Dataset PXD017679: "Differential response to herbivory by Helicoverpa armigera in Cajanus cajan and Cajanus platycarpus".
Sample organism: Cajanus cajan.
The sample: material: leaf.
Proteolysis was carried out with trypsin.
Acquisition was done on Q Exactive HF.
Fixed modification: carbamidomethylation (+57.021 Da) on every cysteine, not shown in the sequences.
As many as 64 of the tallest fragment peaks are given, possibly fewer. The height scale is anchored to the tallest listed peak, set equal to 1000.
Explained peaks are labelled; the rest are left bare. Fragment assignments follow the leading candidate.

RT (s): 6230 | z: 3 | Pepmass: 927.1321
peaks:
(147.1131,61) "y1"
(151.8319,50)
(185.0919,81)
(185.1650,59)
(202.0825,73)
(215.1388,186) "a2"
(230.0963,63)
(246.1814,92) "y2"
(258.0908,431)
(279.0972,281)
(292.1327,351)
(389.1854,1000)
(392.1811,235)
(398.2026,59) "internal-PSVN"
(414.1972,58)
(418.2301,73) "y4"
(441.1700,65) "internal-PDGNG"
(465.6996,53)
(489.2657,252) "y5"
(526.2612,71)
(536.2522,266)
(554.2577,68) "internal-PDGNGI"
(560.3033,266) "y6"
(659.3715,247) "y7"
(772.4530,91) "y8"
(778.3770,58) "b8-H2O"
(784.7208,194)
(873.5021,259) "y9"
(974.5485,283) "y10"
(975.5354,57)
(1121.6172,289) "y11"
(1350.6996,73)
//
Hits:
  LEPDGNGISSPSVNSGFFTTLVAAGDVK, probability 90%
Modified residues: none; Elemental formula: C122H191N31O43; Explained intensity: 41%; Bonds covered: 10 of 27; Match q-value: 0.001; Species: Cajanus cajan; Observed mass: 2778.374 Da; Order not fixed by the main ion series: L1-F17, G25-D26